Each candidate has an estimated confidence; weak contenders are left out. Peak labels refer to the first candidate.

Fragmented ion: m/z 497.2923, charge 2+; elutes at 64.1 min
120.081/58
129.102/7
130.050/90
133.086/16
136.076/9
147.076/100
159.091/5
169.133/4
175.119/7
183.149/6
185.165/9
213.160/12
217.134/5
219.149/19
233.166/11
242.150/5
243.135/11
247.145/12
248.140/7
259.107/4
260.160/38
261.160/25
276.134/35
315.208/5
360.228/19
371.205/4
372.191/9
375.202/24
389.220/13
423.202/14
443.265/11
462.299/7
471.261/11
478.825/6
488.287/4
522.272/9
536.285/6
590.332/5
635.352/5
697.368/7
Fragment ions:
y1	147.076
y2	260.160
b2	247.145
b3	375.202
b4	522.272
b5	635.352
y1-NH3	130.050
y2-H2O	242.150
y2-NH3	243.135
a2	219.149
prec-H2O++	488.287
int(LV-CO)	185.165
int(LV)	213.160
int(FL-CO)	233.166
int(FQ-CO)	248.140
int(FL)	261.160
int(FQ)	276.134
int(FLV)	360.228
int(QFL)	389.220
int(FQF)	423.202
int(FQFL)	536.285
immonium F	120.081
Sequence: VFQFLVLQ, 99%
Calculated monoisotopic mass: 992.5695 Da
Precursor error: +0.5 ppm
Explained intensity: 80%
Cleavages seen: 6 of 7
From protein: Large ribosomal subunit protein mL37 (Mrpl37, Q921S7)
Observed mass: 992.570 Da
Termini: one end was not made by the enzyme
Residues the ladder does not order: V1-F2

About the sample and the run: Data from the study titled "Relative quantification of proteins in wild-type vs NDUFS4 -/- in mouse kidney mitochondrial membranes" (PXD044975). Organism: Mus musculus. Recorded for this sample: material: kidney mitochondrial membranes; genotype: wild type; health: healthy; time: age 4-5 weeks. Digestion was done with trypsin. Acquisition details: instrument Q Exactive HF, fragmentation HCD.